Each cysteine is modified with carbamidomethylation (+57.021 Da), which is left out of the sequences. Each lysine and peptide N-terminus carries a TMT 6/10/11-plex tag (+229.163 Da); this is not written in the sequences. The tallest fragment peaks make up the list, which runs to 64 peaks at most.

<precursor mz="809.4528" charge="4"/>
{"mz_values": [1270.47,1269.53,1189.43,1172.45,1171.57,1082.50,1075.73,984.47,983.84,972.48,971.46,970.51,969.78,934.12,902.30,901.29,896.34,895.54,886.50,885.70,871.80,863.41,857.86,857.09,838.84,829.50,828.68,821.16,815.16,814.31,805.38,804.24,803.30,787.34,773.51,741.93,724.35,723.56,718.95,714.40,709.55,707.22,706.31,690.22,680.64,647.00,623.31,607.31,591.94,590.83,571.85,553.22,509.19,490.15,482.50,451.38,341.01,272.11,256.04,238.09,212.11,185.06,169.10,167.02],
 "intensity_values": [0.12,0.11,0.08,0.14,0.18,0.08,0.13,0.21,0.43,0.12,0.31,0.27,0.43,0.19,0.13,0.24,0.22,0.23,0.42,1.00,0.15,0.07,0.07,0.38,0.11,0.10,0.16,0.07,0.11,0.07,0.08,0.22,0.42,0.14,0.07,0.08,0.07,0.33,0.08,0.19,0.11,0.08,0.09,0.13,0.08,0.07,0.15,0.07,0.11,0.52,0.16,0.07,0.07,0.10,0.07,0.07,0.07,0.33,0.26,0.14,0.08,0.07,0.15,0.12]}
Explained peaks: y2 = 272.11, y6 = 690.22, y8 = 901.29, y8++ = 451.38, y12 = 1269.53, y18++ = 895.54, b9++ = 723.56, b11++ = 828.68, b12++ = 857.09, b13++ = 885.70, b13+++ = 590.83, b14++ = 934.12, b15++ = 983.84, b17++ = 1075.73, y3-H3PO4 = 341.01, y7-H3PO4 = 706.31, y8-H3PO4 = 803.30, y12-H3PO4 = 1171.57, b7++ or b14+++ = 623.31, y8 M+1 = 902.30
Best candidate: NKPRPPPLSPLGGPVPSALPNGPPS(ph)PR (0.99)
Theoretical neutral mass: 3233.7844 Da; Precursor error: -0.7 ppm; Bonds covered: 10 of 26; Protein match: Cdc42-interacting protein 4 (TRIP10, Q15642); Location: 327-353; Measured neutral mass: 3233.782 Da

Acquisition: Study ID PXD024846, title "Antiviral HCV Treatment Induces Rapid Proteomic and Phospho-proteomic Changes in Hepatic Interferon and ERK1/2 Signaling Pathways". Taxon: Homo sapiens. Conditions of this sample: material: liver biopsy; clinical group: chronic hepatitis C virus infection; treatment: before and after direct-acting antiviral therapy mixed in TMT plex. Mass spectrometer: Orbitrap Fusion. Fragment masses are of low resolution, good to about 0.5 m/z.